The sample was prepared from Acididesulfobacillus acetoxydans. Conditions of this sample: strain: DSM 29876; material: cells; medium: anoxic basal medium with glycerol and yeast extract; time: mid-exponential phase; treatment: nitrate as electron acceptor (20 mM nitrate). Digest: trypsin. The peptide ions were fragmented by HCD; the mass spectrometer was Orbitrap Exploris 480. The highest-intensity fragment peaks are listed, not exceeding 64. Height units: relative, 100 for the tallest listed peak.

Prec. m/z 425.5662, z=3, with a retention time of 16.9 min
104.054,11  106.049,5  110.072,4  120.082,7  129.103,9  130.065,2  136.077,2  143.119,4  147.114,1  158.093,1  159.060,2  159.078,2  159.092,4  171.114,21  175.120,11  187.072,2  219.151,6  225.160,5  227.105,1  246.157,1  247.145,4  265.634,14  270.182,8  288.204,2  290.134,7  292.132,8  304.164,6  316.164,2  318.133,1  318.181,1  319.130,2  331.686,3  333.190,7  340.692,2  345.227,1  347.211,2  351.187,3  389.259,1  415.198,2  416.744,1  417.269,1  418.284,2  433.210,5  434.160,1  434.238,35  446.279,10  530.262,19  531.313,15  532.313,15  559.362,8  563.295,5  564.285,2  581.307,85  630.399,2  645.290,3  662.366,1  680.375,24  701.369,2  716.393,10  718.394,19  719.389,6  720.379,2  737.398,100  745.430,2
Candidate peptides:
1. KAFVLADPEER, probability 0.99
Mods: none
Formula: C57H91N15O18
Theoretical neutral mass: 1273.6667 Da
Precursor mass error: +7.9 ppm
Explained intensity: 17%
Cleavages seen: 8 of 10
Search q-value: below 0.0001
Measured neutral mass: 1273.677 Da
Order taken from the database: K1-F3
Labelled peaks: 530.262 -> y4; 265.634 -> y4^2; 175.120 -> y1; 446.279 -> b4; 559.362 -> b5; 120.082 -> imm F; 304.164 -> y2; 433.210 -> y3; 645.290 -> y5; 630.399 -> b6; 415.198 -> y3-H2O; 347.211 -> b3; 418.284 -> a4; 745.430 -> b7; 158.093 -> y1-NH3
Looks chimeric with: IGVFTSAR, 2+, precursor 425.74. Ions: 171.114 -> b2; 246.157 -> y2; 270.182 -> b3; 333.190 -> y3; 434.238 -> y4; 581.307 -> y5; 680.375 -> y6; 737.398 -> y7